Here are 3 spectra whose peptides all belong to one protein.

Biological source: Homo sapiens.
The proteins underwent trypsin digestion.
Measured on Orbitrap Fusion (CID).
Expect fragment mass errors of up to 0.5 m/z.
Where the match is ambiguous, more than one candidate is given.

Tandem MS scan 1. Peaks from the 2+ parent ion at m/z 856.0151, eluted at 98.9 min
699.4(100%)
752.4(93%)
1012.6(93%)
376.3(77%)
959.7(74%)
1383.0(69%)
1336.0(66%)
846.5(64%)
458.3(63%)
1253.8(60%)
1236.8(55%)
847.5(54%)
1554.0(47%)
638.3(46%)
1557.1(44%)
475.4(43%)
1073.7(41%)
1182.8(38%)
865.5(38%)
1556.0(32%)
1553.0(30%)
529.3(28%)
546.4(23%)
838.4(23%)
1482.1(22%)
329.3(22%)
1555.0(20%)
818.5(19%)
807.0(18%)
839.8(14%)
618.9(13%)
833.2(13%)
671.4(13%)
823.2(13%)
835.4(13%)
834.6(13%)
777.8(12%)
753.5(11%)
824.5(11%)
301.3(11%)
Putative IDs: {"[+229.1629]-VEAK[+42.0106]FINYVK[+229.1629]": "99%"}
What each peak is: 699.4: b4, 752.4: y4, 1012.6: y6, 376.3: y1, 959.7: b6, 1383.0: y9, 846.5: b5, 458.3: b2, 1253.8: y8, 1236.8: b8, 638.3: y3, 475.4: y2, 1073.7: b7, 1182.8: y7, 865.5: y5, 529.3: b3, 329.3: b1, 818.5: a5, 671.4: a4, 753.5: y4+i, 301.3: a1

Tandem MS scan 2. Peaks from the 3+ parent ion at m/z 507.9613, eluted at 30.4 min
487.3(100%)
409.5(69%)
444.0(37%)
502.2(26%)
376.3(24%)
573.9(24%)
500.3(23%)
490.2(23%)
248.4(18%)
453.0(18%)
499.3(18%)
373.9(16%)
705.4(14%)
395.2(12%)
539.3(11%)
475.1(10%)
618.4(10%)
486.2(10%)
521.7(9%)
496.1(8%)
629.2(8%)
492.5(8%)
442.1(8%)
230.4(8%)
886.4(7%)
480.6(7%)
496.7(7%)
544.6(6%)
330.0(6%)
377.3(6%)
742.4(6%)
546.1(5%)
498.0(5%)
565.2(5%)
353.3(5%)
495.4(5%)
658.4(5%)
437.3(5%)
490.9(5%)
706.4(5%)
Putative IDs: {"[+229.1629]-AK[+42.0106]M[+15.9949]QASIEK[+229.1629]": "90%"}
What each peak is: 487.3: y2-H2O, 409.5: b5²⁺, 444.0: b6-H2O²⁺ or y6-H2O²⁺, 502.2: prec-H2O³⁺, 376.3: y1, 573.9: b8²⁺, 500.3: b7-H2O²⁺, 453.0: y6²⁺ or b6²⁺, 373.9: b4²⁺, 705.4: y4, 618.4: y3 or b3, 377.3: y1+i, 353.3: y4²⁺, 706.4: y4+i

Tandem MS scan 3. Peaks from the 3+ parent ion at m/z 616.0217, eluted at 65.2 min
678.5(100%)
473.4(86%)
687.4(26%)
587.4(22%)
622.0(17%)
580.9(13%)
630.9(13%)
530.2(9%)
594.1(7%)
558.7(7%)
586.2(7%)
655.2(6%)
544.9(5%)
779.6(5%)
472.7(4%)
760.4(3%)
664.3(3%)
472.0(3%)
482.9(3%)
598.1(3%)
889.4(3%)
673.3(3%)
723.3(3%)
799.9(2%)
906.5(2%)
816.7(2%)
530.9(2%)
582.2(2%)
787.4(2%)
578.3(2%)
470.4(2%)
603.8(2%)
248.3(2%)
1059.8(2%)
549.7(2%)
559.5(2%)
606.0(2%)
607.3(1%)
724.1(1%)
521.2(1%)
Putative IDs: {"[+229.1629]-MQASIEK[+42.0106]GGSLPK[+229.1629]": "99%"}
What each peak is: 678.5: b11-H2O²⁺, 473.4: y2, 687.4: b11²⁺, 587.4: b9²⁺, 622.0: b10-H2O²⁺, 630.9: b10²⁺, 530.2: b7²⁺, 558.7: b8²⁺, 586.2: y3, 760.4: b5, 889.4: b6, 673.3: y4, 787.4: y6

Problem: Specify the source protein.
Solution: Nucleophosmin (NPM1, P06748).

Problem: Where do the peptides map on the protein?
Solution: AKMQASIEK (249-257), MQASIEKGGSLPK (251-263), VEAKFINYVK (264-273).

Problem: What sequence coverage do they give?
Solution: Out of 294 residues, 25; that is 9%.